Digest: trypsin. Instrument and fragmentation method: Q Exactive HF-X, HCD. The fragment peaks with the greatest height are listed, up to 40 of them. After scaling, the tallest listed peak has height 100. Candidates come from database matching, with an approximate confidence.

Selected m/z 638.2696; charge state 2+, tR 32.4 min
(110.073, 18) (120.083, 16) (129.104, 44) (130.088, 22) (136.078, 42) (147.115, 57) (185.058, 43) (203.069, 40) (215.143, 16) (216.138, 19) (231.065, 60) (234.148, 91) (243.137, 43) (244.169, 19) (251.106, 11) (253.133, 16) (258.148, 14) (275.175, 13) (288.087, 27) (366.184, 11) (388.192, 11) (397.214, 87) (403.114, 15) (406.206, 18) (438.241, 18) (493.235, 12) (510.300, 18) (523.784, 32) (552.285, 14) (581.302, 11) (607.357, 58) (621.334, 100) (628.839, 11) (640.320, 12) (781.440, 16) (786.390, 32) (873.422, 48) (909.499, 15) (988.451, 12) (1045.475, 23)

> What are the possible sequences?
DDGN[Deamidated]SFSNYQK
Confidence: almost certain

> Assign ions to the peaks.
147.115	y1
275.175	y2
438.241	y3
552.285	y4
786.390	y6
873.422	y7
988.451	y8
1045.475	y9
231.065	b2
288.087	b3
403.114	b4
129.104	y1-H2O
130.088	y1-NH3
258.148	y2-NH3
203.069	a2
120.083	imm. F
136.078	imm. Y

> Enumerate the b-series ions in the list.
b2, b3 and b4.